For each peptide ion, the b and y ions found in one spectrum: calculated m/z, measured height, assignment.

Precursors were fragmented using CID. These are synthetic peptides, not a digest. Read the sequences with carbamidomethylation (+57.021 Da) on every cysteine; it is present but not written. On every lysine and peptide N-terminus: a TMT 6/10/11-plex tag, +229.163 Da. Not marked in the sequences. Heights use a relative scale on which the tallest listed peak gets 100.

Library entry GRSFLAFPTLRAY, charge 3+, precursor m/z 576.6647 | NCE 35
182.081 1 y1
222.150 3 b2^2
253.118 3 y2
265.666 3 b3^2
339.200 4 b4^2
360.706 8 y6^2
395.742 8 b5^2
409.219 3 y3
431.261 13 b6^2
434.240 3 y7^2
469.758 2 y8^2
504.795 40 b7^2
522.303 100 y4
526.300 2 y9^2
530.325 1 b3
553.321 7 b8^2
603.845 20 b9^2
623.351 10 y5
643.351 3 y11^2
660.387 21 b10^2
677.393 3 b4
720.404 51 y6
721.401 33 y12^2
773.956 4 b12^2
790.477 3 b5
861.514 8 b6
867.472 8 y7
938.509 7 y8
1008.583 5 b7

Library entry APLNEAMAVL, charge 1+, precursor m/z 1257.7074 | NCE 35
511.344 2 b3
625.387 4 b4
754.430 15 b5
825.467 19 b6
956.507 34 b7
957.507 6 y9
1027.544 69 b8
1126.613 100 b9

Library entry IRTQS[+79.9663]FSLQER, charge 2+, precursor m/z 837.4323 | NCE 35
343.254 1 b1
432.220 2 y3
499.355 2 b2
545.304 3 y4
632.336 4 y5
728.462 3 b4
750.376 4 b10^2
779.405 100 y6
946.403 2 y7
1042.528 1 b6
1175.509 2 y9
1499.746 4 b10

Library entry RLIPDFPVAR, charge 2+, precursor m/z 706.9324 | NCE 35
386.271 3 b1
412.763 2 b5^2
442.277 2 y4
499.355 1 b2
534.824 2 b7^2
584.358 3 b8^2
589.346 100 y5
612.439 5 b3
619.877 4 b9^2
801.425 4 y7
824.519 93 b5
914.509 2 y8
971.588 2 b6
1027.594 6 y9
1167.709 1 b8
1238.746 5 b9

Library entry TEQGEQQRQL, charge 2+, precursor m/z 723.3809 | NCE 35
331.218 9 b1
416.262 6 y3
460.260 32 b2
588.319 29 b3
593.804 78 b8^2
645.341 51 b4
657.834 100 b9^2
672.379 44 y5
774.383 47 b5
801.421 3 y6
858.443 23 y7
902.442 22 b6
986.501 30 y8
1030.500 12 b7
1115.544 11 y9
1186.601 3 b8

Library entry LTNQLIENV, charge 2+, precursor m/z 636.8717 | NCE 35
232.129 13 y2
343.254 21 b1
361.172 25 y3
444.302 3 b2
474.256 11 y4
558.345 5 b3
587.340 28 y5
686.403 12 b4
715.398 1 y6
799.488 45 b5
829.441 1 y7
912.572 100 b6
930.489 5 y8
1041.614 38 b7